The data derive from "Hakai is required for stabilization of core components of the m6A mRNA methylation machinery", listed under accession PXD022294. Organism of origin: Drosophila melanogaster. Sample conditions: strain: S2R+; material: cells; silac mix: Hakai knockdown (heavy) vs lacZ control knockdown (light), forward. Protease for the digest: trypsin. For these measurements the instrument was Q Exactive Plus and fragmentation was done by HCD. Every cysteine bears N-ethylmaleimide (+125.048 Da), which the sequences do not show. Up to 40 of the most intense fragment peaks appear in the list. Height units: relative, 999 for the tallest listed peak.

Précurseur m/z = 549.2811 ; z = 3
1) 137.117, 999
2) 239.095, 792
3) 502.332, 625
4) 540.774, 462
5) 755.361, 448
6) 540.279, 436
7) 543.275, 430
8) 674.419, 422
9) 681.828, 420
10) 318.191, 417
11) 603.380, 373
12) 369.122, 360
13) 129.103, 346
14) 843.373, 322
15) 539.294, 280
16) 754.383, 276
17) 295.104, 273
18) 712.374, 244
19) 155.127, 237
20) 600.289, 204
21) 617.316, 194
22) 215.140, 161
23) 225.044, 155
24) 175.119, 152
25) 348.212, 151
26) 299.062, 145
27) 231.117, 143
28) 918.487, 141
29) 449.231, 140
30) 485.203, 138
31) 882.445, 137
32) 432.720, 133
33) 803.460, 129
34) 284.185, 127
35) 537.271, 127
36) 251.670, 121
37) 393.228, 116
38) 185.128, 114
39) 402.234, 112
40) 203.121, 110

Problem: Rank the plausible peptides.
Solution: {"K[+8.0142]FSGGDQDEATPNK[+8.0142]K[+8.0142]": 0.99}

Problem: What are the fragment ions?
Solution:
ion	m/z
y1	155.127
y4	502.332
y4²⁺	251.670
y5	603.380
y6	674.419
y7	803.460
y7²⁺	402.234
y8	918.487
y13²⁺	681.828
y14²⁺	755.361
b2	284.185
b6	600.289
b8	843.373
y1-H2O	137.117
y7-H2O²⁺	393.228
precursor-H2O³⁺	543.275
int(PNK[+8.0142])	348.212

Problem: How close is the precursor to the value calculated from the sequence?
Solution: +2.7 ppm, based on a calculated m/z of 549.2796.

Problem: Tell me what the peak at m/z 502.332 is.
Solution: It is y4 at m/z 502.332: the last 4 residues (PNKK), charge 1+.

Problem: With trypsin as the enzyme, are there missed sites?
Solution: Missed cleavages: none.

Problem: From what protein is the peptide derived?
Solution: Nopp140, isoform E (Nopp140, M9PFZ1), residues 558 to 572.